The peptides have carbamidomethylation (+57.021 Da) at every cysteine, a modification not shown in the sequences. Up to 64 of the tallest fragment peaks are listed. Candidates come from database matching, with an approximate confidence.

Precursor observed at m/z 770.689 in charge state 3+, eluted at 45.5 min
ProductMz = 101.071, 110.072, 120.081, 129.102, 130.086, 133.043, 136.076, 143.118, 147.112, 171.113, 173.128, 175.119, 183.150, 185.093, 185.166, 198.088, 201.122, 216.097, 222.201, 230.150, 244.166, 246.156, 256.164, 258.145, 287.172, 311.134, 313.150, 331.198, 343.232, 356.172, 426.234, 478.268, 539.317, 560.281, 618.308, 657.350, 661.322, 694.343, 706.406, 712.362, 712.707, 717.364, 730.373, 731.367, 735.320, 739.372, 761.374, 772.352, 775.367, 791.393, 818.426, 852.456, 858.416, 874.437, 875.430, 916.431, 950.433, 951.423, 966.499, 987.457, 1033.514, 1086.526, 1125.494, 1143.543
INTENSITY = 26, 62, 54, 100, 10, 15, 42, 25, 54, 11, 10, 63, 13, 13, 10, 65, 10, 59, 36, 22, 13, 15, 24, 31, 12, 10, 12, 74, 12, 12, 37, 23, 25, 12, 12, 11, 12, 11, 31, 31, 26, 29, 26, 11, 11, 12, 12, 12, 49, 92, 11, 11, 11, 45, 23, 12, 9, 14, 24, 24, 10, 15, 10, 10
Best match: GSAVATSHFEVGNTCPSEFPSK picked at isotope +1, 0.90
Elemental formula: C99H149N27O35S | Protein's organism: Homo sapiens | Neutral mass: 2309.045 Da (M+1 peak)
Peaks accounted for: y1 = 147.112, y3 = 331.198, y4 = 478.268, y6 = 694.343, y7 = 791.393, y8 = 951.423, b3 = 216.097, b8²⁺ = 356.172, b9 = 858.416, b10 = 987.457, b11 = 1086.526, b12 = 1143.543, y1-H2O = 129.102, y1-NH3 = 130.086, b3-H2O = 198.088, SAV internal = 258.145, imm H = 110.072, imm F = 120.081, imm C(cam) = 133.043

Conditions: The biological material was derived from Homo sapiens. Conditions of this sample: material: liver tissue; method: LC-MS/MS, Q Exactive HF. The enzyme used for digestion was trypsin. MS2 fragmentation method: HCD.